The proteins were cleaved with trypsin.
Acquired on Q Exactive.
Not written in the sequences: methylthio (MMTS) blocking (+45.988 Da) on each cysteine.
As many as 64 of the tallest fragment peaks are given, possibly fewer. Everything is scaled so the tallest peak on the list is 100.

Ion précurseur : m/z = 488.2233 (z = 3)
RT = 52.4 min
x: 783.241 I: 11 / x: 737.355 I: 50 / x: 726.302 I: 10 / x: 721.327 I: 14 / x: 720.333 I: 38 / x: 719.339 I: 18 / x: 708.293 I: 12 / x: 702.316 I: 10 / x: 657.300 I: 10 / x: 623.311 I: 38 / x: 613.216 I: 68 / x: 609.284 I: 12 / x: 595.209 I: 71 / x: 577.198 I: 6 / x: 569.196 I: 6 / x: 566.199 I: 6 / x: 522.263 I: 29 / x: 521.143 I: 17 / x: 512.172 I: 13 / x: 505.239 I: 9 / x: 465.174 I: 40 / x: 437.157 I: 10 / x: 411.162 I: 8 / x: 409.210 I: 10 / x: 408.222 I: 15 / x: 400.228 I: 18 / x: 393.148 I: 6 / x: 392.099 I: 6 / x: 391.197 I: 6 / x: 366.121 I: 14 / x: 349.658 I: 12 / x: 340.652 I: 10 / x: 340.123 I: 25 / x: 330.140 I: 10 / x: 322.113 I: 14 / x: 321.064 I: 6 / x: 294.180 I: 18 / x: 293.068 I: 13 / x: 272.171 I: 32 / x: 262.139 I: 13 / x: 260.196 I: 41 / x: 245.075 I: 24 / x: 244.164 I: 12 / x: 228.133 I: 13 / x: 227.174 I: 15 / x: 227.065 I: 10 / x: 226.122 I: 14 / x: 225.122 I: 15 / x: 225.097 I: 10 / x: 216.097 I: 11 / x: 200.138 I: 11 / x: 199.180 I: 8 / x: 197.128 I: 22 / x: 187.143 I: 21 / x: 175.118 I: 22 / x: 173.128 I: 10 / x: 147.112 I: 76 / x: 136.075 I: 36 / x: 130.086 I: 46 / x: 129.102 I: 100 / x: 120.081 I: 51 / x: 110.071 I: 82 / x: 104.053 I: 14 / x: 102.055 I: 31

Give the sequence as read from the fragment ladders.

Neutral precursor mass: 1461.648 Da, from m/z 488.2233 at charge 3+.

y-ion series, C-terminus onward, starting at 19.018 (water plus a proton):
y1 147.112: +128.094 = K
y2 294.180: +147.068 = F
y3 408.222: +114.042 = N
y4 522.263: +114.041 = N
y5 623.311: +101.048 = T
y6 737.355: +114.044 = N
Gap between the last y ion and the whole peptide (MH+): 725.30 = an unassigned stretch

We read the b series from the N-terminus, starting from a proton (1.007):
b? 340.123: +339.116 = an unassigned stretch
b? 512.172: +172.049 = possibly D + G
b? 613.216: +101.044 = T
b? 726.302: +113.086 = L/I

Result: [gap 339.116][gap 172.049]TLNTNNFK, incomplete where a mass is shown. L is written for L/I.

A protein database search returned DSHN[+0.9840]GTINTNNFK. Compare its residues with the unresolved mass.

DSH accounts for the 339.116 gap (calc. 339.118).
N[+0.9840]G accounts for the 172.049 gap (calc. 172.048).
The peptide's calculated mass is 1461.648 Da.

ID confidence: 98%
Interpreted peaks: 147.11 [y1] | 294.18 [y2] | 408.22 [y3] | 522.26 [y4] | 623.31 [y5] | 737.36 [y6] | 340.12 [b3] | 512.17 [b5] | 613.22 [b6] | 726.30 [b7] | 129.10 [y1-H2O] | 130.09 [y1-NH3] | 391.20 [y3-NH3] | 505.24 [y4-NH3] | 719.34 [y6-H2O] | 720.33 [y6-NH3] | 322.11 [b3-H2O] | 595.21 [b6-H2O] | 708.29 [b7-H2O] | 200.14 [internal IN-CO] | 216.10 [internal NT] | 225.10 [internal SH] | 228.13 [internal IN] | 330.14 [internal NTN] | 411.16 [internal HN[+0.9840]GT] | 110.07 [imm(H)] | 120.08 [imm(F)]